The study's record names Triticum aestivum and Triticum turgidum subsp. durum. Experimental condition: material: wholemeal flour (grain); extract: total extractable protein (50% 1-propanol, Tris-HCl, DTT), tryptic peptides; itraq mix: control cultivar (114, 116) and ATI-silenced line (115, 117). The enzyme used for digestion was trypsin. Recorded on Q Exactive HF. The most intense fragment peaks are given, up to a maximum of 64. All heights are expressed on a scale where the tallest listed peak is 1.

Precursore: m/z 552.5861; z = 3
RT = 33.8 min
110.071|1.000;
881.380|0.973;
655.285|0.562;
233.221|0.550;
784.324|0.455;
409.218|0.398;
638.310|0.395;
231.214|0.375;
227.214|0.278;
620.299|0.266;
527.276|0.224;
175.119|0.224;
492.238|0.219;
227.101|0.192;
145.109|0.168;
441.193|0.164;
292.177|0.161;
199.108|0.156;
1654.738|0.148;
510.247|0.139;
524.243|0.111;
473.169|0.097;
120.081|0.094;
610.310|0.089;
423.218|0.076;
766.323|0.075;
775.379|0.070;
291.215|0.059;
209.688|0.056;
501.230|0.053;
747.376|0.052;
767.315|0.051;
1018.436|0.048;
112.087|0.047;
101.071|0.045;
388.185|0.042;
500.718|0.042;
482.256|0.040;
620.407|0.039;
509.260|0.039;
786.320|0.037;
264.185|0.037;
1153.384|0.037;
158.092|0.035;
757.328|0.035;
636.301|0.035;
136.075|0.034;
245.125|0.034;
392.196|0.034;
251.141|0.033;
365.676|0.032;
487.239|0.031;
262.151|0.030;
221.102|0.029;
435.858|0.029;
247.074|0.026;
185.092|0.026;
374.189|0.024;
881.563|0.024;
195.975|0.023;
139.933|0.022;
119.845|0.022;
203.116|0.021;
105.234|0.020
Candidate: (itraq4)-FMSQHPEMDFSR
Match confidence: 0.99
Calculated mass: 1654.7354 Da
Mass error: +0.7 ppm
Matched intensity: 73%
Bond coverage: 11 of 11
Neutral mass: 1654.736 Da
Residues whose order the peaks leave open: none
Matched peaks:
mz,ion
101.071,Imm-Q
110.071,Imm-H
112.087,Imm-R-NH3
120.081,Imm-F
145.109,tag ion
158.092,y1-NH3
175.119,y1
199.108,internal PE-CO
227.101,internal PE
245.125,y2-NH3
247.074,internal MD
262.151,y2
264.185,a1
292.177,b1
388.185,b5(2+)
392.196,y3-NH3
409.218,y3
423.218,b2
441.193,y7(2+)
473.169,internal PEMD
482.256,a3
492.238,b3-H2O
500.718,y8-H2O(2+)
501.230,b7(2+)
510.247,b3
524.243,y4
610.310,a4
620.299,b4-H2O
638.310,b4
655.285,y5
766.323,y6-H2O
784.324,y6
881.380,y7
1018.436,y8